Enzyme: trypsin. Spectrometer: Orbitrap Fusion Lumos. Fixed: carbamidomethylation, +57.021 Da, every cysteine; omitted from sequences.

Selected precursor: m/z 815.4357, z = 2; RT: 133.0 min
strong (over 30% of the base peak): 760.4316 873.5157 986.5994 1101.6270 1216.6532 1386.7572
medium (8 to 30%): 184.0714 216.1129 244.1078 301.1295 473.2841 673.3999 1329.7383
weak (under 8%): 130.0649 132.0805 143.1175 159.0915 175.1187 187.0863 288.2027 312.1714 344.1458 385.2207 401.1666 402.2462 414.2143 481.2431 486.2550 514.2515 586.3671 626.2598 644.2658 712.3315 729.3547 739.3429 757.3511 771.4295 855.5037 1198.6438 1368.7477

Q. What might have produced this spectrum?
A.
#1 GWGIDDLLSSIANIR (confidence 99%)

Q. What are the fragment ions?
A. [(159.0915, "imm(W)"), (175.1187, "y1+"), (216.1129, "a2+"), (244.1078, "b2+"), (288.2027, "y2+"), (301.1295, "b3+"), (344.1458, "int. IDD"), (385.2207, "y3-NH3+"), (401.1666, "int. GIDD"), (402.2462, "y3+"), (414.2143, "b4+"), (473.2841, "y4+"), (586.3671, "y5+"), (626.2598, "b6-H2O+"), (644.2658, "b6+"), (673.3999, "y6+"), (729.3547, "a7+"), (739.3429, "b7-H2O+"), (757.3511, "b7+"), (760.4316, "y7+"), (855.5037, "y8-H2O+"), (873.5157, "y8+"), (986.5994, "y9+"), (1101.6270, "y10+"), (1198.6438, "y11-H2O+"), (1216.6532, "y11+"), (1329.7383, "y12+"), (1368.7477, "y13-H2O+"), (1386.7572, "y13+")]

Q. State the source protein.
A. GTP-binding protein YqeH, possibly involved in replication initiation (yqeH, A0AAN1ZMR5), residues 144 to 158 (other genes whose proteins hold it: 2).